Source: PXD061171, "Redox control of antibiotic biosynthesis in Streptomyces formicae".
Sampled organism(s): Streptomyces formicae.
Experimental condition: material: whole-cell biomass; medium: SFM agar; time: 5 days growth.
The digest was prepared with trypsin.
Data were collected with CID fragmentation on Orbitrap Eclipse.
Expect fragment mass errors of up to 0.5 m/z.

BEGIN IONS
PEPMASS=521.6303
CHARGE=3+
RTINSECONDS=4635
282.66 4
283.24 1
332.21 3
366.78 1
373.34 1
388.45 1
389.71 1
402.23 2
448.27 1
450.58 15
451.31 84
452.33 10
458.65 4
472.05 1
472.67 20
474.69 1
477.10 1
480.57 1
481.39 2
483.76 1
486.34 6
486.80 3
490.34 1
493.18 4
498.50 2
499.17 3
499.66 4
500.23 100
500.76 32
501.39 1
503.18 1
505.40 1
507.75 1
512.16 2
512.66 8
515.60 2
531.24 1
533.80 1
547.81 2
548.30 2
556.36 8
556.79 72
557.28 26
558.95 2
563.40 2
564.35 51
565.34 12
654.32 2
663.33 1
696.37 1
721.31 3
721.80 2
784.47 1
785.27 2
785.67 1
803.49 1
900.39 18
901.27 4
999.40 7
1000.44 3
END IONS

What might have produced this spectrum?
[TMTpro]-YDAMDVLK[TMTpro]
Confidence: confident

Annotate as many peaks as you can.
451.31 = y1, 564.35 = y2, 282.66 = y2^2, 332.21 = y3^2, 785.27 = b4, 900.39 = b5, 450.58 = b5^2, 999.40 = b6, 500.23 = b6^2, 556.79 = b7^2, 547.81 = b7-18^2, 452.33 = y1 iso1, 565.34 = y2 iso1, 901.27 = b5 iso1, 1000.44 = b6 iso1

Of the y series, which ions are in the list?
y1, y2 and y3.

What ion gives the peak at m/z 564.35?
The ion at m/z 564.35 is y2, corresponding to the last 2 residues (LK), charge 1+.

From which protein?
Phosphate transport regulator (KY5_3814c, A0A291QB18), residues 169 to 176.

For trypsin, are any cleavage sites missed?
No.